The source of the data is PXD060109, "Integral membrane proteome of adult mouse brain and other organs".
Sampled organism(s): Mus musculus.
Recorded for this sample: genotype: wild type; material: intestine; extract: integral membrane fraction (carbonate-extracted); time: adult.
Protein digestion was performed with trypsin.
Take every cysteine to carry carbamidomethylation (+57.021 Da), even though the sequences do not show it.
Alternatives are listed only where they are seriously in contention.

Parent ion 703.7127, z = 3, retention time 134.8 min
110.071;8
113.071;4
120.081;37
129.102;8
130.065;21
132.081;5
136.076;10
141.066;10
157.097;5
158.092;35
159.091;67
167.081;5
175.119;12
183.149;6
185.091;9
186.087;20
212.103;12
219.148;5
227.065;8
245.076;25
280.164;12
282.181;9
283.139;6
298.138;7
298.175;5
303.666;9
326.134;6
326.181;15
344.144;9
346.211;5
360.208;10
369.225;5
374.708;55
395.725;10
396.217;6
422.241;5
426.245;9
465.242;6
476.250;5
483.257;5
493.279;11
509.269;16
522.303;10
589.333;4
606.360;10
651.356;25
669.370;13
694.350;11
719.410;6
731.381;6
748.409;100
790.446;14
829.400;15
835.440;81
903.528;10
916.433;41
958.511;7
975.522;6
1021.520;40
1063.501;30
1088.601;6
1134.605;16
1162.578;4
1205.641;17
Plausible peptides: {"NAPSLPNPLALWSPPQGPPR": "99%"}
Elemental formula: C97H149N27O26
Calculated monoisotopic mass: 2108.1167 Da
Precursor mass error: -0.2 ppm
Matched intensity: 64%
Backbone bonds with an ion: 13 of 19
Taxon: Mus musculus
Observed mass: 2108.116 Da
Residues the ladder does not order: N1-A2, S4-L5, P6-N7, P8-L9, P15-Q16
Fragment ions:
ion	m/z
y1	175.119
y3	369.225
y4	426.245
y6	651.356
y6 2+	326.181
y7	748.409
y7 2+	374.708
y8	835.440
y9	1021.520
y10	1134.605
y11	1205.641
b2	186.087
b3	283.139
b5	483.257
b7	694.350
b10	975.522
b11	1088.601
y7-NH3	731.381
b5-H2O	465.242
a2	158.092
internal PS-CO	157.097
internal PS-H2O	167.081
internal PS	185.091
internal PN	212.103
internal PSL-H2O	280.164
internal PLA	282.181
internal PSL	298.175
internal LPNP	422.241
internal PNPLA	493.279
internal PSLPN	509.269
internal PNPLAL	606.360
imm. W	159.091